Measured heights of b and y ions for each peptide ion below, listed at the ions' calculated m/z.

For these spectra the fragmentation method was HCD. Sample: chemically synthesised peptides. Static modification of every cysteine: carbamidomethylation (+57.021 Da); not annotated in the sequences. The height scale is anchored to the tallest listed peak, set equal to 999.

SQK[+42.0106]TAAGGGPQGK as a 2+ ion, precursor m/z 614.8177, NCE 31
147.113	30	y1
204.134	170	y2
216.098	380	b2
315.166	10	b6²⁺
332.193	10	y3
386.203	509	b3
429.246	150	y4
486.267	120	y5
487.251	140	b4
507.272	180	y11²⁺
543.289	160	y6
558.288	40	b5
571.302	30	y12²⁺
600.310	629	y7
629.325	40	b6
671.347	619	y8
686.347	10	b7
742.384	729	y9
800.390	20	b9
843.432	999	y10
1013.537	609	y11
1025.501	20	b11

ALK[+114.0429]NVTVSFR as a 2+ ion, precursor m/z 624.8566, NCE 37
175.119	140	y1
185.128	40	b2
322.187	40	y2
409.219	200	y3
427.266	250	b3
508.288	130	y4
532.796	40	y8²⁺
541.309	20	b4
609.336	599	y5
640.378	20	b5
708.404	440	y6
822.447	999	y7
1064.585	300	y8

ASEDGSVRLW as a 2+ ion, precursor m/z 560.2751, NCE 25
159.076	310	b2
205.097	639	y1
288.119	50	b3
318.181	150	y2
330.695	10	y5²⁺
359.206	20	y6²⁺
401.688	50	b8²⁺
403.146	150	b4
458.230	30	b9²⁺
460.167	40	b5
474.282	350	y3
481.241	150	y8²⁺
524.757	190	y9²⁺
547.199	20	b6
573.351	290	y4
660.383	230	y5
717.404	749	y6
802.369	170	b8
832.431	999	y7
915.453	360	b9
961.474	460	y8
1048.506	70	y9

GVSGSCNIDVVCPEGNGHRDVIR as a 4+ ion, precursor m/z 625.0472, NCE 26
157.097	20	b2
244.129	10	b3
417.218	40	y11³⁺
470.562	60	y12³⁺
503.584	20	y13³⁺
512.276	20	y9²⁺
576.797	10	y10²⁺
625.323	999	y11²⁺
705.339	240	y12²⁺
754.873	100	y13²⁺
775.340	20	b8
781.031	40	y21³⁺
804.407	30	y14²⁺
861.921	90	y15²⁺
890.367	50	b9
918.463	10	y16²⁺
975.484	20	y17²⁺
989.436	60	b10
1088.504	20	b11

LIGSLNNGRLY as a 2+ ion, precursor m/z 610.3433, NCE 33
182.081	20	y1
227.175	130	b2
284.197	40	b3
371.229	20	b4
508.288	60	y4
553.801	20	y10²⁺
622.331	80	y5
736.374	230	y6
849.458	110	y7
936.490	100	y8
993.511	999	y9
1106.595	60	y10

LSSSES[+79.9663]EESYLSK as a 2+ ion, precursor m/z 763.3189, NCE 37
147.113	400	y1
201.123	390	b2
234.145	999	y2
288.155	50	b3
347.229	500	y3
510.292	320	y4
597.324	529	y5
671.228	80	b6
726.367	350	y6
855.409	160	y7
1022.408	110	y8
1325.514	50	y11

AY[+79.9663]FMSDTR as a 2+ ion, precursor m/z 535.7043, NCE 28
175.119	80	y1
276.167	629	y2
315.074	949	b2
391.194	80	y3
462.142	380	b3
478.226	470	y4
593.183	30	b4
609.266	480	y5
756.334	999	y6
999.364	170	y7

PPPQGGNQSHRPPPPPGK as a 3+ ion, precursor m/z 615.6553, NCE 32
147.113	175	y1
195.113	158	b2
204.134	53	y2
301.187	193	y3
398.240	210	y4
495.293	140	y5
578.784	280	b11²⁺
627.310	140	b12²⁺
675.837	210	b13²⁺
689.398	193	y7
713.371	245	y14²⁺
724.363	175	b14²⁺
772.889	70	b15²⁺
777.400	70	y15²⁺
825.927	999	y16²⁺
849.927	105	b17²⁺
863.401	35	b9
874.453	245	y17²⁺

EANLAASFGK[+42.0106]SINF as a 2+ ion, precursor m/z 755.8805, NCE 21
166.086	70	y1
280.129	999	y2
315.130	190	b3
393.213	80	y3
428.214	200	b4
480.245	230	y4
499.251	350	b5
516.261	20	b10²⁺
559.777	50	b11²⁺
570.288	529	b6
616.320	20	b12²⁺
650.351	70	y5
657.320	150	b7
673.341	50	b13²⁺
707.372	340	y6
804.389	140	b8
854.441	370	y7
861.410	60	b9
941.473	659	y8
1012.510	410	y9
1031.516	400	b10
1083.547	220	y10
1118.548	190	b11
1196.631	90	y11
1231.632	120	b12
1345.675	20	b13

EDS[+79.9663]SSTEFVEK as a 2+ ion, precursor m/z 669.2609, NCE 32
147.113	539	y1
245.077	170	b2
276.155	799	y2
375.224	549	y3
522.292	699	y4
651.335	859	y5
752.383	899	y6
839.415	999	y7
926.447	210	y8
1093.445	80	y9

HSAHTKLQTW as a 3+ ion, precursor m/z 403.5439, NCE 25
205.097	869	y1
217.101	230	b4²⁺
225.098	150	b2
267.625	60	b5²⁺
296.135	90	b3
306.145	380	y2
331.672	110	b6²⁺
388.214	559	b7²⁺
388.719	60	y6²⁺
433.194	170	b4
452.243	320	b8²⁺
457.248	30	y7²⁺
502.767	999	b9²⁺
534.242	100	b5
536.283	40	y9²⁺
662.337	70	b6
675.382	60	y5
775.421	20	b7
776.430	130	y6

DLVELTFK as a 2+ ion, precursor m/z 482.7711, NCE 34
147.113	200	y1
229.118	999	b2
294.181	410	y2
328.187	70	b3
368.716	40	y6²⁺
395.229	380	y3
457.229	20	b4
508.313	350	y4
637.356	679	y5
736.424	999	y6

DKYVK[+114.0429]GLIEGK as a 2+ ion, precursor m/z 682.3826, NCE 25
147.113	170	y1
204.134	559	y2
244.129	380	b2
333.177	430	y3
407.193	300	b3
446.261	230	y4
479.290	20	y8²⁺
506.261	280	b4
559.345	50	y5
560.822	250	y9²⁺
616.366	739	y6
624.869	659	y10²⁺
748.399	460	b5
805.420	50	b6
858.504	729	y7
918.504	240	b7
957.573	609	y8
1031.588	450	b8
1120.636	999	y9
1160.631	470	b9
1217.652	110	b10

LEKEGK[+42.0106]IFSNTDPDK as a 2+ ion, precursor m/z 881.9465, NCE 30
147.113	120	y1
243.134	80	b2
262.140	90	y2
359.193	999	y3
371.229	60	b3
474.219	70	y4
500.271	210	b4
557.293	40	b5
575.267	60	y5
689.310	70	y6
727.398	190	b6
760.883	549	y13²⁺
776.342	230	y7
825.404	110	y14²⁺
840.483	160	b7
923.411	380	y8
987.551	90	b8
1036.495	300	y9
1074.583	30	b9
1188.626	30	b10
1206.600	80	y10
1263.622	340	y11
1289.674	20	b11
1392.664	240	y12
1404.701	320	b12
1520.759	50	y13
1616.780	10	b14